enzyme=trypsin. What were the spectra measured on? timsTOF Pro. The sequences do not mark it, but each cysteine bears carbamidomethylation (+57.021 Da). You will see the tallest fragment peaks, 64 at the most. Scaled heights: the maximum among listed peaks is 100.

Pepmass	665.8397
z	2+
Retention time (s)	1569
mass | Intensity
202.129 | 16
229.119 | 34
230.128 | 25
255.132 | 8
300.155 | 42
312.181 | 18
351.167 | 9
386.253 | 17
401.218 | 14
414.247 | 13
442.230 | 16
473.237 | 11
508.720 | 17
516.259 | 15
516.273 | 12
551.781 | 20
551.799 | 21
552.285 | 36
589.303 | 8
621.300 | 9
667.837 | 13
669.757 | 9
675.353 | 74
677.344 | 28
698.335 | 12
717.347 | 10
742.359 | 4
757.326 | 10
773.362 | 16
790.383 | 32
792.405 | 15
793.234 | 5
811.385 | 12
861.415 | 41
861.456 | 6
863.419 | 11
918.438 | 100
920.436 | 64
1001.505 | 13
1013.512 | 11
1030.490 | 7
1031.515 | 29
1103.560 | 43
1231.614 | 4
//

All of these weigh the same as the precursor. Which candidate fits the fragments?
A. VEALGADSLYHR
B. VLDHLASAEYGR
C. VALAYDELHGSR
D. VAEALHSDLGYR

A; VEALGADSLYHR. The b and y ions that match come to 11 for A, 1 for B, 1 for C and 4 for D.

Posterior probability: 99%
Marked peaks: 229.119 = b2; 300.155 = b3; 312.181 = y2; 516.273 = y9++; 551.781 = y10++; 675.353 = y5; 773.362 = y6-NH3; 790.383 = y6; 861.415 = y7; 918.438 = y8; 1001.505 = b10-H2O; 1013.512 = y9-H2O; 1031.515 = y9; 1231.614 = y11